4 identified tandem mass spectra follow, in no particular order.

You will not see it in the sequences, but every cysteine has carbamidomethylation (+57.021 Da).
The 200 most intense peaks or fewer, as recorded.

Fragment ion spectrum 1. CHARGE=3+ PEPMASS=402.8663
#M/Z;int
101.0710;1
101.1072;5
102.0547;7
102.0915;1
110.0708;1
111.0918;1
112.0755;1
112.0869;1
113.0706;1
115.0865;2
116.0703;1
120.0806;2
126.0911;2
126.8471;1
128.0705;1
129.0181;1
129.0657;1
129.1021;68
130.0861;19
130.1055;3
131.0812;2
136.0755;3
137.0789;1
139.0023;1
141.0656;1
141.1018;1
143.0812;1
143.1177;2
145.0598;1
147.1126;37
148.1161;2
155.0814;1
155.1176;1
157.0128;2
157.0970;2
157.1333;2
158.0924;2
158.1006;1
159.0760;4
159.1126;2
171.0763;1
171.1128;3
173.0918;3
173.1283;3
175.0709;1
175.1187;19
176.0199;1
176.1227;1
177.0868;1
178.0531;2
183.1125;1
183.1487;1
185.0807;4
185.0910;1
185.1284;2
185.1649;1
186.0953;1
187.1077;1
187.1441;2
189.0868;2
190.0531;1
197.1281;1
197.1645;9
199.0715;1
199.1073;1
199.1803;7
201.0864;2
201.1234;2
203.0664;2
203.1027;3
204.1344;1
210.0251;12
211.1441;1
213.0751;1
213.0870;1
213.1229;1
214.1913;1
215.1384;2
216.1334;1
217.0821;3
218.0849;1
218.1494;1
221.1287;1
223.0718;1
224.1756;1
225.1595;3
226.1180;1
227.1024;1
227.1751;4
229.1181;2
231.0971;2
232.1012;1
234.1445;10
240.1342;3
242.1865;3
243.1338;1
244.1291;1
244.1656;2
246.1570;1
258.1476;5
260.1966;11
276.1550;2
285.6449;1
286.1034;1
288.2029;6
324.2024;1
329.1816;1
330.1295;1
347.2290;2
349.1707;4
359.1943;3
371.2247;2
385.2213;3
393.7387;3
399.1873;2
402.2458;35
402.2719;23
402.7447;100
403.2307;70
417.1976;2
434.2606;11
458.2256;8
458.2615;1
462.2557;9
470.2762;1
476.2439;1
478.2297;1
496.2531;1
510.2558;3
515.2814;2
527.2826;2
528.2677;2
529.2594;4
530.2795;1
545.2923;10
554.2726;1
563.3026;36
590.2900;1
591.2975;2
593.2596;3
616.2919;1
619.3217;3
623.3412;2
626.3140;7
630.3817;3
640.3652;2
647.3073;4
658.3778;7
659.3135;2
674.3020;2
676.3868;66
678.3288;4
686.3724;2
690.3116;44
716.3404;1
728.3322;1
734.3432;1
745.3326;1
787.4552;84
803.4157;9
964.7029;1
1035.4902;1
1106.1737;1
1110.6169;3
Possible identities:
1. KEEAASELDSK - 0.99
Observed mass: 1205.577 Da
Assignments:
- 129.1021: y1-H2O
- 147.1126: y1
- 130.0861: y1-NH3
- 234.1445: y2
- 462.2557: y4
- 458.2256: b4
- 102.0547: immonium E
- 101.1072: a1
- 258.1476: b2
- 349.1707: y3
- 529.2594: b5
- 678.3288: y6
- 130.1055: y1-H2O+i
- 359.1943: a3
- 240.1342: b2-H2O
- 591.2975: y5
- 148.1161: y1+i
- 616.2919: b6
- 185.0910: b3-H2O²⁺
- 216.1334: y2-H2O
- 745.3326: b7

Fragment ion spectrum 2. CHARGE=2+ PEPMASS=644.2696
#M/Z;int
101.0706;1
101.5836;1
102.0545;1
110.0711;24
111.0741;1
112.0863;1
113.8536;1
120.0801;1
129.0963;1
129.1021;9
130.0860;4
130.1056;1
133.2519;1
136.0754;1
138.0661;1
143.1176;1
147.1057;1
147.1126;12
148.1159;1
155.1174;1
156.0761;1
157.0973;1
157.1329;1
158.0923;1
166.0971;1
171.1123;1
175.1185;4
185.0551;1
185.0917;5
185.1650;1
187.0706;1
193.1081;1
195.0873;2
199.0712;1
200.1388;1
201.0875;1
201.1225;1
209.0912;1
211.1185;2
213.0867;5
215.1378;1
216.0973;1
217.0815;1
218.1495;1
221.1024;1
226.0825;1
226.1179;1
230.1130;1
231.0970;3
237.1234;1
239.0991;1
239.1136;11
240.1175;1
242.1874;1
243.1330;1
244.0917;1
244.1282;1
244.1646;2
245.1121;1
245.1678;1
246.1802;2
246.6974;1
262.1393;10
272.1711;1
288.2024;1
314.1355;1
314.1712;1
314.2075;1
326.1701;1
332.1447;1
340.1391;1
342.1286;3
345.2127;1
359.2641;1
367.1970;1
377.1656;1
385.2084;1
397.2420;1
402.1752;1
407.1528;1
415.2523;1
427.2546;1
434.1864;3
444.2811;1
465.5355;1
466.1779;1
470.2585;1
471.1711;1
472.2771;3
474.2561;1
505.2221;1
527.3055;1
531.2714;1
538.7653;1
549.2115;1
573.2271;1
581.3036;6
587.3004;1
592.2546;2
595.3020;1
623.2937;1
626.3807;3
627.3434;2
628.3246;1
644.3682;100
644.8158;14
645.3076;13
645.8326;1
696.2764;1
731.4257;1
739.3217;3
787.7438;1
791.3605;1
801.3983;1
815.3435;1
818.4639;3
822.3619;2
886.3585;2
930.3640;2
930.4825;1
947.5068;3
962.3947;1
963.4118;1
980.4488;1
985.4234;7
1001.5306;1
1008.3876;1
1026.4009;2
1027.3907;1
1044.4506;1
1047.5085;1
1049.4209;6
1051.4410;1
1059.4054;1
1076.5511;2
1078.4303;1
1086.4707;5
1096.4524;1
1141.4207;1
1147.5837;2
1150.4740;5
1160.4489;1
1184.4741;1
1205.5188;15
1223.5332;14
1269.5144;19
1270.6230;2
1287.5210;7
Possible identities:
1. HTYM[Oxidation]FSAGDDK - 0.99
Observed mass: 1286.525 Da
Assignments:
- 110.0711: immonium H
- 147.1126: y1
- 239.1136: b2
- 262.1393: y2
- 129.1021: y1-H2O
- 985.4234: y9-CH4SO
- 1287.5210: precursor
- 1049.4209: y9
- 1086.4707: y10-CH4SO
- 1150.4740: y10
- 130.0860: y1-NH3
- 739.3217: y7
- 434.1864: y4
- 822.3619: y8-CH4SO
- 211.1185: a2
- 592.2546: y6
- 886.3585: y8
- 1026.4009: b9
- 505.2221: y5
- 696.2764: b5
- 1008.3876: b9-H2O
- 1141.4207: b10
- 216.0973: internal SAG
- 136.0754: immonium Y
- 244.0917: internal AGD
- 244.1282: y2-H2O
- 221.1024: b2-H2O
- 549.2115: b4
- 240.1175: b2+i
- 377.1656: y3
- 120.0801: immonium F
- 962.3947: b9-CH4SO
- 402.1752: b3
- 245.1121: y2-NH3
- 130.1056: y1-H2O+i
- 148.1159: y1+i
- 111.0741: immonium H+i

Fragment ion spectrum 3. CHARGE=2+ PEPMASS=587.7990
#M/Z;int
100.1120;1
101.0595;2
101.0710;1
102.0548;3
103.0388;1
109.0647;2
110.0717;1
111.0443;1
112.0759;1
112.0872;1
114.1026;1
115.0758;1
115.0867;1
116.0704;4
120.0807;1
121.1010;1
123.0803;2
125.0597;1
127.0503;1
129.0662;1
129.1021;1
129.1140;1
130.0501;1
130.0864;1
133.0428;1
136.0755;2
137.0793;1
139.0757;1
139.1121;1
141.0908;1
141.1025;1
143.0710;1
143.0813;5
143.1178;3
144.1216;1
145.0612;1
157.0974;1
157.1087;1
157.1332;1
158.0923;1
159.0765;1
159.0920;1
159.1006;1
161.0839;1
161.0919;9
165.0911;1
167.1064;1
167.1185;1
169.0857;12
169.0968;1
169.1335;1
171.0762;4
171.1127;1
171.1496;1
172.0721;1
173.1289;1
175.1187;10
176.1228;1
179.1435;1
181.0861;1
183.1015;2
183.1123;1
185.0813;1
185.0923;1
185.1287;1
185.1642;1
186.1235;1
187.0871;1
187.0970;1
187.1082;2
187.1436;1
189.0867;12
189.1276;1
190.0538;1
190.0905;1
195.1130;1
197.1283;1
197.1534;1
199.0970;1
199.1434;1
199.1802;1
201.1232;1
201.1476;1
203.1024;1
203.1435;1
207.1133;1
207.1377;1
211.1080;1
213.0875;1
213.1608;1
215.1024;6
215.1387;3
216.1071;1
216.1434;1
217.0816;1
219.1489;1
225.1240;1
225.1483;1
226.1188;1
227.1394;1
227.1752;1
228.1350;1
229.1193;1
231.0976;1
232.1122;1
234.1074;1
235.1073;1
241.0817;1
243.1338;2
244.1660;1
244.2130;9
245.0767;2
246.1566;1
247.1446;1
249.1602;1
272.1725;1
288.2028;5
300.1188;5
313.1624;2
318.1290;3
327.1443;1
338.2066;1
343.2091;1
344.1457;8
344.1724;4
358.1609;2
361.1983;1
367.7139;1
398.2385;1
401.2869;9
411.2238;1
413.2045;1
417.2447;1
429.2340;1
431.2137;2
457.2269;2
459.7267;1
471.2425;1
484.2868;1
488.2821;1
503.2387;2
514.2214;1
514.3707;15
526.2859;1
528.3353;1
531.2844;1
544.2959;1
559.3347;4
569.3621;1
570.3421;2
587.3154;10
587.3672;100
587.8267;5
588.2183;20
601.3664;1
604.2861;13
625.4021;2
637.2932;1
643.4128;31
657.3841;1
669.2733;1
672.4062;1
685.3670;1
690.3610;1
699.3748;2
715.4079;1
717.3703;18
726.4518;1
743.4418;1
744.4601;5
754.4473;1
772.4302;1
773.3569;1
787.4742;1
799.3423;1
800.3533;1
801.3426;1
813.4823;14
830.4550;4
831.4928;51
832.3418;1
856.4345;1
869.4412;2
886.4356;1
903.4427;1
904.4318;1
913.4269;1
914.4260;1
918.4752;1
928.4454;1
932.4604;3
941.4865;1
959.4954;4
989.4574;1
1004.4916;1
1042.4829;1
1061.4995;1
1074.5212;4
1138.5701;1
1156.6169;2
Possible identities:
1. VDEIITCAPR selected as M+1 - 0.90
Observed mass: 1173.583 Da (M+1 peak)
Assignments:
- 717.3703: y6
- 604.2861: y5
- 175.1187: y1
- 344.1457: b3
- 215.1024: b2
- 1074.5212: y9
- 959.4954: y8
- 830.4550: y7
- 102.0548: immonium E
- 457.2269: b4
- 503.2387: y4
- 187.1082: a2
- 358.1609: internal DEI
- 272.1725: y2
- 429.2340: a4
- 158.0923: y1-NH3
- 343.2091: y3
- 133.0428: immonium C(cam)
- 216.1071: b2+i
- 112.0872: immonium R-NH3
- 176.1228: y1+i
- 941.4865: y8-H2O
- 157.1087: y1-H2O
- 471.2425: y8-H2O²⁺
- 129.1140: immonium R

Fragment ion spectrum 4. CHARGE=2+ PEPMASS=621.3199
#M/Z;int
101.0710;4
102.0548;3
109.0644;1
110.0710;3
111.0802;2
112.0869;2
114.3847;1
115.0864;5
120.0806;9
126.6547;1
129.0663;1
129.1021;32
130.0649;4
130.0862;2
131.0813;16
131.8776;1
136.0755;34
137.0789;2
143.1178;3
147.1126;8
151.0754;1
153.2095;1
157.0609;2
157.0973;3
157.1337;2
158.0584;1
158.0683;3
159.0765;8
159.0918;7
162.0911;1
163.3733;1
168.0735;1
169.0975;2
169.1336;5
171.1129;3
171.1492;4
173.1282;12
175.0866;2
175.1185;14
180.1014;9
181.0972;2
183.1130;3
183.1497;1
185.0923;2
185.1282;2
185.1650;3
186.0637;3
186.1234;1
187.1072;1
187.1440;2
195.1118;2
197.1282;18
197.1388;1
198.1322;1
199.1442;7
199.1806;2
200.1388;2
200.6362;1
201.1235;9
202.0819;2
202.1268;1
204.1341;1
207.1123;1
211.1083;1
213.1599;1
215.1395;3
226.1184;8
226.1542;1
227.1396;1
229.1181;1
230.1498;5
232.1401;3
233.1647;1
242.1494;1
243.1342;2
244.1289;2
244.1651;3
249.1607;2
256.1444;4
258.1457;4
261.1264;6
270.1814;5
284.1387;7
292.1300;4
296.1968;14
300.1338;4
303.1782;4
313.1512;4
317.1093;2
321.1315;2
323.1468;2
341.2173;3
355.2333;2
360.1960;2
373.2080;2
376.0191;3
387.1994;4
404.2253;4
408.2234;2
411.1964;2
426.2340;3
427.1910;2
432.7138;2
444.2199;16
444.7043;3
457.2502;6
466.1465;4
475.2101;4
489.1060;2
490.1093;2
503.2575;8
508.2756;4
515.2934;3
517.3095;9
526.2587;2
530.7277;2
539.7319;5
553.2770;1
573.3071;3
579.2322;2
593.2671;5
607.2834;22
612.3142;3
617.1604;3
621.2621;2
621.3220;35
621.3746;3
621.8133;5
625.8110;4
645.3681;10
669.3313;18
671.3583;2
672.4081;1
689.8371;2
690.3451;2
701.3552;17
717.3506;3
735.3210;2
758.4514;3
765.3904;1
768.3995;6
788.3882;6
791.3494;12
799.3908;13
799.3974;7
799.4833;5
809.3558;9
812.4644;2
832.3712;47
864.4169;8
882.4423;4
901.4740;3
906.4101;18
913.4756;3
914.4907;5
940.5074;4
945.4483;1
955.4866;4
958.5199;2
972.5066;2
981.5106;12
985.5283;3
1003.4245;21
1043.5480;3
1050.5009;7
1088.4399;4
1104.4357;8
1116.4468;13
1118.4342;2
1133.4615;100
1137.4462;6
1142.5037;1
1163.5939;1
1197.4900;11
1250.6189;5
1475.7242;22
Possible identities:
1. LM[Oxidation]VNVPDAPNR - 0.90
Observed mass: 1240.625 Da
Assignments:
- 621.3220: precursor²⁺
- 197.1282: b2-CH4SO
- 669.3313: y6
- 175.1185: y1
- 296.1968: b3-CH4SO
- 981.5106: y9
- 1050.5009: b10-NH3
- 261.1264: b2
- 457.2502: y4
- 768.3995: y7
- 882.4423: y8
- 573.3071: b5
- 612.3142: precursor-H2O²⁺
- 360.1960: b3
- 112.0869: immonium R-NH3
- 198.1322: b2-CH4SO+i

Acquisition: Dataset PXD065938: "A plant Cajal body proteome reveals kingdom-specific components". Origin (species): Nicotiana benthamiana. The digestion used trypsin. The peak lists were processed by MaxQuant, which moves fragments of known charge to their 1+ m/z.